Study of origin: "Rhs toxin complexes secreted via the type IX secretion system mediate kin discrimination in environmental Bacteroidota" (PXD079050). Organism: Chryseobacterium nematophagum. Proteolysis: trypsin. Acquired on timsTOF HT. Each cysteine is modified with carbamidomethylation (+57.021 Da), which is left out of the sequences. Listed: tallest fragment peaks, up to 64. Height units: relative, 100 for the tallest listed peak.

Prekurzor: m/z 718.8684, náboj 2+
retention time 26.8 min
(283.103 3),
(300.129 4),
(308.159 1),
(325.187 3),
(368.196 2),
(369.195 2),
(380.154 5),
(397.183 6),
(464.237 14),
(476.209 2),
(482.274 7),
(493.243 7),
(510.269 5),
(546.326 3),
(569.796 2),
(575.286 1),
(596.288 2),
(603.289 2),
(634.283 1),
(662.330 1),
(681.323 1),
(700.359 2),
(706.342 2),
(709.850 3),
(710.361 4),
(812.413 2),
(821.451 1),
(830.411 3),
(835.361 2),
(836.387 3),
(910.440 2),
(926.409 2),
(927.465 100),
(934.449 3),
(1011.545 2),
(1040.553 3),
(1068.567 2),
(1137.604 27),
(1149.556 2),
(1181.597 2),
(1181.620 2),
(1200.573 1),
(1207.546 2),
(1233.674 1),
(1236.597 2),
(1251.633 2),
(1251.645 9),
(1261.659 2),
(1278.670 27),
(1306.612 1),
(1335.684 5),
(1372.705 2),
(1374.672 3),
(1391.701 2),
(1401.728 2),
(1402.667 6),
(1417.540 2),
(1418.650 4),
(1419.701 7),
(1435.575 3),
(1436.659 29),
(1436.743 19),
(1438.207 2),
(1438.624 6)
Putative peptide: GQNPIPLNNGQER
Est. probability: 0.99
Other candidates: none in contention
Modified residues: none | Formula: C59H97N21O21 | Precursor mass error: +3.8 ppm | Bonds covered: 6 of 12 | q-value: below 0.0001 | Source protein: fumarylacetoacetase (fahA, A0A3M7LA29) | Taxon: Chryseobacterium nematophagum | Neutral mass: 1435.722 Da
Ion assignments: 283.103 -> b_3-NH3, 300.129 -> b_3, 325.187 -> internal NPI, 380.154 -> b_4-NH3, 397.183 -> b_4, 464.237 -> y_8^2, 482.274 -> a_5, 493.243 -> b_5-NH3, 510.269 -> b_5, 603.289 -> y_5, 710.361 -> precursor-NH3^2, 830.411 -> y_7, 910.440 -> y_8-NH3, 927.465 -> y_8, 1040.553 -> y_9, 1137.604 -> y_10, 1251.645 -> y_11